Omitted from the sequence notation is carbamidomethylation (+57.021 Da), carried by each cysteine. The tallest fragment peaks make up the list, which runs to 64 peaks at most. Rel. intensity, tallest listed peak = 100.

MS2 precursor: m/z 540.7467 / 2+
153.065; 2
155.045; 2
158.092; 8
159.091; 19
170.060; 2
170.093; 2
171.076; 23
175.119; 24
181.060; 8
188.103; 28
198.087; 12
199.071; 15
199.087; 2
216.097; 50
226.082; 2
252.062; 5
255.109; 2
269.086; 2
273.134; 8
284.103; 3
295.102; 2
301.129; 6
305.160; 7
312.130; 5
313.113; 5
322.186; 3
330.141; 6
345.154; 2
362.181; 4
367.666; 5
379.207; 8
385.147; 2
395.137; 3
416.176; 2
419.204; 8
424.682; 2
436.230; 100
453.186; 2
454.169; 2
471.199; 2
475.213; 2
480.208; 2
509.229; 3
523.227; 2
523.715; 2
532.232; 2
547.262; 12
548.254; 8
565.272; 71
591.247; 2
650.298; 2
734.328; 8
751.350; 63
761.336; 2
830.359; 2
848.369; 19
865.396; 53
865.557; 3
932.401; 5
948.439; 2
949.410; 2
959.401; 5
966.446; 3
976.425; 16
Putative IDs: {"NTNWEGGFR": "very high"}
PTMs: none
Molecular formula: C47H65N15O15
Calculated monoisotopic mass: 1079.4785 Da
Bonds covered: 8 of 8
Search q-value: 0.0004
Neutral mass: 1079.479 Da
Fragment matches: {"y1": 175.119, "y2": 322.186, "y3": 379.207, "y4": 436.230, "y5": 565.272, "y6": 751.350, "y7": 865.396, "y8": 966.446, "b2": 216.097, "b3": 330.141, "y1-NH3": 158.092, "y2-NH3": 305.160, "y3-NH3": 362.181, "y4-NH3": 419.204, "y5-H2O": 547.262, "y6-NH3": 734.328, "y6-NH3++": 367.666, "y7-NH3": 848.369, "y8-H2O": 948.439, "y8-NH3": 949.410, "y8-NH3++": 475.213, "b2-H2O": 198.087, "b2-NH3": 199.071, "b3-H2O": 312.130, "b3-NH3": 313.113, "a2": 188.103, "p-NH3++": 532.232, "internal NW-CO": 273.134, "internal NW": 301.129, "W immonium": 159.091}

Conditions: Conditions of this sample: organism: Trichodesmium; material: colonies of mixed morphology; setting: open ocean surface, subtropical Atlantic; extract: SDS protein extract, tryptic digest. enzyme=trypsin. Data were collected on Q Exactive HF.